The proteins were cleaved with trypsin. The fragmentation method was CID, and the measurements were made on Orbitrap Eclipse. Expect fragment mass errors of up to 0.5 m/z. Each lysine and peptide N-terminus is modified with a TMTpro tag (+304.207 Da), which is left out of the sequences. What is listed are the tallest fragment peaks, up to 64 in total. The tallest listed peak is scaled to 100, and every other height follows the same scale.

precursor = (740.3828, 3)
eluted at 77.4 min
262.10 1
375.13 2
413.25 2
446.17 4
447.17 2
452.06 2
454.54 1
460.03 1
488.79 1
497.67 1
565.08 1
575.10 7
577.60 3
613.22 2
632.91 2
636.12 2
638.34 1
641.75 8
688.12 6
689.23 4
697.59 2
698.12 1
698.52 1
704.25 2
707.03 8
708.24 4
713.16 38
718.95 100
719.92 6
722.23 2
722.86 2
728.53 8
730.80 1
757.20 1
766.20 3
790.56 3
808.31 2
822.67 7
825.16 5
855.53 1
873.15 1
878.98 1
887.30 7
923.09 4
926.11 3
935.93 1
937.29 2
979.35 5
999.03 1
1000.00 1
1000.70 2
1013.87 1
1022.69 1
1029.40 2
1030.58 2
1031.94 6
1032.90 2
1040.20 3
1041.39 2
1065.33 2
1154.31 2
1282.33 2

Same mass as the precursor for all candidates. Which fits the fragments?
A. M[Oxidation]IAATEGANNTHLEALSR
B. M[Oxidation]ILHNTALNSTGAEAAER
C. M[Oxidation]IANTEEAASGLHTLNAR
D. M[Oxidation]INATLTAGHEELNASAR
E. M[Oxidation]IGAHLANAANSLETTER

Candidate A. Number of matched b and y ions: 28 for A, 11 for B, 4 for C, 7 for D and 6 for E.

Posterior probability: 99%
Peak labels: y5 = 575.10, y10 2+ = 577.60, y11 2+ = 613.22, y12 2+ = 641.75, y6 = 688.12, b4 = 707.03, b12 2+ = 766.20, b13 2+ = 822.67, y7 = 825.16, b14 2+ = 887.30, y8 = 926.11, b6 = 937.29, b16 2+ = 979.35, y9 = 1040.20, y9 isotope = 1041.39, y10 = 1154.31